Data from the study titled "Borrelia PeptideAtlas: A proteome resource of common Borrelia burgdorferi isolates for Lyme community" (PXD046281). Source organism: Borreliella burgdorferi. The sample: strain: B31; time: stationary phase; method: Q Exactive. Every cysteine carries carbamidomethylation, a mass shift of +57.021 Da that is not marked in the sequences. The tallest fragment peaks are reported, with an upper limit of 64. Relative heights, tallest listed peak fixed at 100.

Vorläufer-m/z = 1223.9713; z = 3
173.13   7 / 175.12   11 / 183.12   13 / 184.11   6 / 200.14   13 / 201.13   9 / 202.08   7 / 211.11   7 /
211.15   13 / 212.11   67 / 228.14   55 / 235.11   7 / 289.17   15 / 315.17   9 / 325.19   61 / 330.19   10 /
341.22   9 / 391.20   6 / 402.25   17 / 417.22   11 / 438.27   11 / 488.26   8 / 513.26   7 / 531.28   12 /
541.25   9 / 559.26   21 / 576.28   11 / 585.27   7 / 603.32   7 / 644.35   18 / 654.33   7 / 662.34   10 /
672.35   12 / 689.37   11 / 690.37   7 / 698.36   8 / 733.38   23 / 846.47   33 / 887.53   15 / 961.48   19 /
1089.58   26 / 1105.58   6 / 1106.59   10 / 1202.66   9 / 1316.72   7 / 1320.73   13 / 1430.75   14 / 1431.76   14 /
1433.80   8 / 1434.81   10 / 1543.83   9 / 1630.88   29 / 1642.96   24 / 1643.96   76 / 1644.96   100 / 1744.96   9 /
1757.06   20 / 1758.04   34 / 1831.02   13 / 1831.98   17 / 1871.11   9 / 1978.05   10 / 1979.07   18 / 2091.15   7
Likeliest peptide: LNYPNLIGN[Deamidated]NTESFLFSISLNNIKDIAMELGGR picked at isotope +1 (0.35); else LNYPN[Deamidated]LIGNNTESFLFSISLNNIKDIAMELGGR picked at isotope +1 (0.30); else LNYPNLIGN[Deamidated]N[Deamidated]TESFLFSISLNNIKDIAMELGGR (0.05); else LNYPN[Deamidated]LIGNN[Deamidated]TESFLFSISLNNIKDIAMELGGR (0.05)
Measured neutral mass: 3668.892 Da (M+1 peak)
Peak identities for the leading candidate: 175.12 y1, 200.14 a2, 211.11 b2-NH3, 228.14 b2, 289.17 y3, 315.17 int. SLN, 325.19 int. PNL, 341.22 int. NLI, 391.20 b3, 402.25 y4, 438.27 int. PNLI, 488.26 b4, 531.28 y5, 585.27 b5-NH3, 662.34 y6, 698.36 b6-NH3, 733.38 y7, 846.47 y8, 961.48 y9, 1089.58 y10, 1202.66 y11, 1316.72 y12, 1430.75 y13, 1431.76 y13 iso1, 1543.83 y14, 1630.88 y15, 1831.02 y17, 1978.05 y18, 1979.07 y18 iso1, 2091.15 y19